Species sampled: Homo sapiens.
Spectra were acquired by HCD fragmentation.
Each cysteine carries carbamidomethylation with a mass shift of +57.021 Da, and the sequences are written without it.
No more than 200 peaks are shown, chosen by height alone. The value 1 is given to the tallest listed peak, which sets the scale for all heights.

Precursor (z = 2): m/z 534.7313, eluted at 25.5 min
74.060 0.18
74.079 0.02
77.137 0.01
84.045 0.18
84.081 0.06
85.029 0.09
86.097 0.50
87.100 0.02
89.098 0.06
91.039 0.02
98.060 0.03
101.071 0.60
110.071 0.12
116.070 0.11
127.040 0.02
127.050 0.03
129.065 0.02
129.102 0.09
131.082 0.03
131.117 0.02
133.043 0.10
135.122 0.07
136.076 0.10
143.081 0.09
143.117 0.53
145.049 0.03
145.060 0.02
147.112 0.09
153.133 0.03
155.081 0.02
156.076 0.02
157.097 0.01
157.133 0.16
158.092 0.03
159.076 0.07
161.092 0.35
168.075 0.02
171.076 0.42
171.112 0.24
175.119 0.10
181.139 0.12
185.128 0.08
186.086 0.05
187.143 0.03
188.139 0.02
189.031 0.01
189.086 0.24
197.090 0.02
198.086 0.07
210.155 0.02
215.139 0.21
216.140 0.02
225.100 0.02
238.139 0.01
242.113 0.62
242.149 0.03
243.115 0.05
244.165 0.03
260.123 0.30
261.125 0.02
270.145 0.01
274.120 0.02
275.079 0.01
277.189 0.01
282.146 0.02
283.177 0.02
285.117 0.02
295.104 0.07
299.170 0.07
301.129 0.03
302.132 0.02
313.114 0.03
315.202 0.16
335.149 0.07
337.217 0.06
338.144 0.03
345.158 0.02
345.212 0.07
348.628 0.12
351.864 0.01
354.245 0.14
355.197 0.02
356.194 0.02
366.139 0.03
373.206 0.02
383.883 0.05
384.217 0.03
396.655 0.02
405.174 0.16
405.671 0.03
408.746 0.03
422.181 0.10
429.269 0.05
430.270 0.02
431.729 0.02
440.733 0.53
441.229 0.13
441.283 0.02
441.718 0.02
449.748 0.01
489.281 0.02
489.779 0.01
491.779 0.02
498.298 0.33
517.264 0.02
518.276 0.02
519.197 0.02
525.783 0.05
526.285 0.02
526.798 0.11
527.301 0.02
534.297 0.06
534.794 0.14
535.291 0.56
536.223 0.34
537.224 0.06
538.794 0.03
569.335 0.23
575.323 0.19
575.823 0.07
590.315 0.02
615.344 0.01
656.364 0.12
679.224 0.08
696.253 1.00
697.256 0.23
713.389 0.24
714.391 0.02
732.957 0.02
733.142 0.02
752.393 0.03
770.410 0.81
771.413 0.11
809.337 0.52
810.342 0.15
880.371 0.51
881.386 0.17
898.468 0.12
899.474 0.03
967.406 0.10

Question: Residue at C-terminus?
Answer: R, that is, arginine.

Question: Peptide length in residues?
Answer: The peptide has 9 residues.

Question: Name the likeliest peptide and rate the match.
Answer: TSALCNSCR (confident)

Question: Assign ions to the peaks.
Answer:
mz,ion
74.060,a1
86.097,Imm-L/I
87.100,Imm-L/I iso1
131.082,int SA-CO
133.043,Imm-C(cam)
157.133,int AL-CO
158.092,y1-NH3
159.076,int SA
161.092,a2
171.076,b2-H2O
175.119,y1
185.128,int AL
189.086,b2
242.113,b3-H2O
243.115,b3-H2O iso1
260.123,b3
261.125,b3 iso1
274.120,int LC
275.079,int CN
335.149,y2
345.158,int ALC
345.212,a4
348.628,y5²⁺
355.197,b4-H2O
373.206,b4
396.655,y6-NH3²⁺
405.174,y6²⁺
422.181,y3
519.197,y4-NH3
679.224,y5-NH3
696.253,y5
697.256,y5 iso1
809.337,y6
810.342,y6 iso1
880.371,y7
967.406,y8

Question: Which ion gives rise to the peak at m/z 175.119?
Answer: The signal at m/z 175.119 corresponds to y1, namely the last residue (R), charge 1+.